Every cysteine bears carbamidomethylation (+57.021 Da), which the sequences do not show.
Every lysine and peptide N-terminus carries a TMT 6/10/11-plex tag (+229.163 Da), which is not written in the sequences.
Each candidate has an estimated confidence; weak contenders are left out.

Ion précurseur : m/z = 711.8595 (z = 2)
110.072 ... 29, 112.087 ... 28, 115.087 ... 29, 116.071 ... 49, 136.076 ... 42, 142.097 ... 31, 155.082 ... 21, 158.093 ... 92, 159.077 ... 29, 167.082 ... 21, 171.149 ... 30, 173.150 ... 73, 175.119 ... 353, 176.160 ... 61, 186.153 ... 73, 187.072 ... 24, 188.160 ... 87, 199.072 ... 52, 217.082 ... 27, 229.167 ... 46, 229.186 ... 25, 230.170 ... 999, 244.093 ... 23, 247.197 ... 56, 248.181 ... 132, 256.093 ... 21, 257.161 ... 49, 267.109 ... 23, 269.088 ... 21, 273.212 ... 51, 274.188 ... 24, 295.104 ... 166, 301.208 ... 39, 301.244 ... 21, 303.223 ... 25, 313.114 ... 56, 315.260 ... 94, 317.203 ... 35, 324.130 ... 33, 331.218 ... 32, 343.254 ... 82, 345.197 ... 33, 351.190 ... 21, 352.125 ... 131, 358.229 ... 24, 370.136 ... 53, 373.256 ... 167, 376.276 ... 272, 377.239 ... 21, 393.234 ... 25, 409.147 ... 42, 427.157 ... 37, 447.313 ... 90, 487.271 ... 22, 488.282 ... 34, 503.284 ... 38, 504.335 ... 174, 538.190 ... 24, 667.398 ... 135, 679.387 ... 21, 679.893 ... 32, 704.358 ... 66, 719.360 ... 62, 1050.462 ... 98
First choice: LCTDSEDVVR (99%)
Modified residues: only the fixed ones | Precursor error: +1.5 ppm | Intensity explained: 45% | Cleavages seen: 7 of 9 | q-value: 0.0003
Assignments: y1 = 175.119, y2 = 274.188, y3 = 373.256, y4 = 488.282, y6 = 704.358, b1 = 343.254, b2 = 503.284, b4 = 719.360, b7 = 1050.462, y1-NH3 = 158.093, y2-NH3 = 257.161, a1 = 315.260, immonium R-NH3 = 112.087, tag ion = 230.170

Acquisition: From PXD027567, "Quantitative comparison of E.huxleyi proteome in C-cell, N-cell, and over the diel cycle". Sample from Emiliania huxleyi. Cells sonicated in SDS buffer, FASP/on-filter tryptic digest, TMT labelling, C18 desalting; nanoLC (EASY-nLC 1000, C18, 4 h gradient) on Q Exactive HF. Cleavage enzyme: trypsin. Setup: Q Exactive HF, HCD.